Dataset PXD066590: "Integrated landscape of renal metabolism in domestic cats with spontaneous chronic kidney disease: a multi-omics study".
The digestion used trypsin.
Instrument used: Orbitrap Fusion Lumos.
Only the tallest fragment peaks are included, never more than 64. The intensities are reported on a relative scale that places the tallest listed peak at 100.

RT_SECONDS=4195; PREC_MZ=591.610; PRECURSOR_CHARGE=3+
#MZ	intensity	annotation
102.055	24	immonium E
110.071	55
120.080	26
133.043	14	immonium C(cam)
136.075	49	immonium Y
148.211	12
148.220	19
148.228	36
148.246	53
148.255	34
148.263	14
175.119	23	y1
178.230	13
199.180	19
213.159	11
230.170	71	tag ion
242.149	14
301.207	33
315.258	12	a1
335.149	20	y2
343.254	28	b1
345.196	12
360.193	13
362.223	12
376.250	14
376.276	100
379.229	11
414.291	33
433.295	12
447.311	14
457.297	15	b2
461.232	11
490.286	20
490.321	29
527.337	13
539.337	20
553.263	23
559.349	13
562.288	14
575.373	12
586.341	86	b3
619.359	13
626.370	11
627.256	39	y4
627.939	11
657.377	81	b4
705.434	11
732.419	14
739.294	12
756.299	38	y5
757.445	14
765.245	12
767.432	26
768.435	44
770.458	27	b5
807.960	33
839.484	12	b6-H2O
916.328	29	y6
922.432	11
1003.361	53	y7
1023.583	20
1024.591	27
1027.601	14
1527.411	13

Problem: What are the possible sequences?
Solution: {"[+229.1629]-INEALSC[+57.0215]EYEC[+57.0215]R": "99%"}

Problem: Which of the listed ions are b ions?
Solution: b1, b2, b3, b4 and b5.

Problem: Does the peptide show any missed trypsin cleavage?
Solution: The peptide contains none.

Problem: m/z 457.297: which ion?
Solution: m/z 457.297 corresponds to b2, i.e. the first 2 residues (IN), charge 1+.

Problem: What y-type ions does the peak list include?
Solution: y1, y2, y4, y5, y6 and y7.